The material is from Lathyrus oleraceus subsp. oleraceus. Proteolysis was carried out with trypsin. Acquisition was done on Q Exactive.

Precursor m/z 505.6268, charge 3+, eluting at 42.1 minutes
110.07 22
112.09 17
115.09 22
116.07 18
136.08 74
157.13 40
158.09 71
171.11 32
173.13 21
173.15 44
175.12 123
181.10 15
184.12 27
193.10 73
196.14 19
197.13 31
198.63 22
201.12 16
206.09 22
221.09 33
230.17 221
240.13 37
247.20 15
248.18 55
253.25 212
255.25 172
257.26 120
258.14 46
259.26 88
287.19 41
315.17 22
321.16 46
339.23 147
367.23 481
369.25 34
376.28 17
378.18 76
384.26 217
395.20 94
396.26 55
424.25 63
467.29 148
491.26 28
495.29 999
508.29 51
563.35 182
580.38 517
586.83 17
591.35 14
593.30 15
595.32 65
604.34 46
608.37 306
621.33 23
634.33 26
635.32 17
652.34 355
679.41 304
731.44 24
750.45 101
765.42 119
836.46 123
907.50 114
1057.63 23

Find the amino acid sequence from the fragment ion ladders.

Precursor m/z = 505.6268, charge = 3+, neutral mass = 1513.859 Da.

Series: y; read from: C-terminus; start: water plus a proton (19.018):
y1 175.12: +156.10 = R
y3 395.20: +220.08 = possibly G + Y
y4 508.29: +113.09 = L/I
y5 595.32: +87.03 = S
y6 652.34: +57.02 = G
y7 765.42: +113.08 = L/I
y8 836.46: +71.04 = A
y9 907.50: +71.04 = A
End of the y ladder to MH+: 607.37 = a gap of unknown composition

b ladder, starting at 1.007 for a proton, read from the N-terminus:
b1 367.23: +366.22 = H with the terminal +229.16
b2 495.29: +128.06 = Q
b3 608.37: +113.08 = L/I
b4 679.41: +71.04 = A
b5 750.45: +71.04 = A

These singly charged ions give only part of the sequence: (+229.16)-HQLAALGSL[220.08 Da]R. Each L may be isoleucine.

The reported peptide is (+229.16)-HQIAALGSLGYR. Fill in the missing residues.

GY weighs 220.085, for the gap of 220.08.
Its calculated mass is 1513.857 Da, and the precursor gives 1513.859.

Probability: 99%
Peak annotations: 175.12: y1, 395.20: y3, 508.29: y4, 595.32: y5, 652.34: y6, 765.42: y7, 836.46: y8, 907.50: y9, 367.23: b1, 184.12: b1^2, 495.29: b2, 608.37: b3, 679.41: b4, 750.45: b5, 158.09: y1-17, 321.16: y2-17, 378.18: y3-17, 491.26: y4-17, 634.33: y6-18, 635.32: y6-17, 591.35: b3-17, 339.23: a1, 467.29: a2, 580.38: a3, 171.11: internal-LG, 173.13: internal-SL-28, 193.10: internal-GY-28, 201.12: internal-SL, 221.09: internal-GY, 240.13: internal-LGS-18, 258.14: internal-LGS, 315.17: internal-GSLG, 369.25: internal-IAAL, 110.07: imm H, 112.09: imm R-17, 136.08: imm Y, 230.17: tag ion